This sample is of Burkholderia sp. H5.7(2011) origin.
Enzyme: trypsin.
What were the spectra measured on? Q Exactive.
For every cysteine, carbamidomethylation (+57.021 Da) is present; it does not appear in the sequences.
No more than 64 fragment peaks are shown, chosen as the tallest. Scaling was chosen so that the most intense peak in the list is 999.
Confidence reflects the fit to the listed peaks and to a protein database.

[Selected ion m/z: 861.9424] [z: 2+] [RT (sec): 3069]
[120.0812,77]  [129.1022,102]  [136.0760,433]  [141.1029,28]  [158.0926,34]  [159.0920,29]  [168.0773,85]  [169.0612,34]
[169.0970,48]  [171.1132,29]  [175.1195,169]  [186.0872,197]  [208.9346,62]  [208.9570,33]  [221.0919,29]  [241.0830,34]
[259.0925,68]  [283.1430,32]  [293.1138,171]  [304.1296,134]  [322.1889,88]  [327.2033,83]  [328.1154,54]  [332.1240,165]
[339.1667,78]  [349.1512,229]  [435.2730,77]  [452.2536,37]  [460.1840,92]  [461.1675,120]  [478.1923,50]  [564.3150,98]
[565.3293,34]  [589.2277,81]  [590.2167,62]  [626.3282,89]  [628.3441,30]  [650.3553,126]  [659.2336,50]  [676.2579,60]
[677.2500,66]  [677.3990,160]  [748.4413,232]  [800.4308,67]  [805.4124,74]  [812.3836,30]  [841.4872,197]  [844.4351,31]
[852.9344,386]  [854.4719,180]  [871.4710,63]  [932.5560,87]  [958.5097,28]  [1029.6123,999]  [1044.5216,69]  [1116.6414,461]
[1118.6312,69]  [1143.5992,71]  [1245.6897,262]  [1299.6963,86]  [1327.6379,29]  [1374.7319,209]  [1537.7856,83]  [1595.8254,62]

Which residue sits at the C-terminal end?
Arginine (R)

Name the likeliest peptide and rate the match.
  QGYEESPALALEIFR (99%)

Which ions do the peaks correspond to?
{"y1": 175.1195, "y2": 322.1889, "y3": 435.2730, "y4": 564.3150, "y5": 677.3990, "y6": 748.4413, "y8": 932.5560, "y9": 1029.6123, "y10": 1116.6414, "y11": 1245.6897, "y12": 1374.7319, "y13": 1537.7856, "b2": 186.0872, "b3": 349.1512, "b4": 478.1923, "b2-H2O": 168.0773, "b2-NH3": 169.0612, "b3-NH3": 332.1240, "b4-H2O": 460.1840, "b4-NH3": 461.1675, "b5-H2O": 589.2277, "b5-NH3": 590.2167, "b6-H2O": 676.2579, "b6-NH3": 677.2500, "a2": 158.0926, "parent-H2O²⁺": 852.9344, "int(PA-CO)": 141.1029, "int(PA)": 169.0970, "int(GY)": 221.0919, "int(EE-H2O)": 241.0830, "int(EE)": 259.0925, "int(YE)": 293.1138, "immonium F": 120.0812, "immonium Y": 136.0760}

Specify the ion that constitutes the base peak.
Ion: y9. m/z: 1029.6123. Corresponds to the last 9 residues (PALALEIFR), charge 1+.

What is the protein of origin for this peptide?
AMP-dependent synthetase (CO711_25130, A0ABN5D375, Burkholderia cepacia), residues 492 to 506 (shared; other genes: 7).

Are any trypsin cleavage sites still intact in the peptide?
No.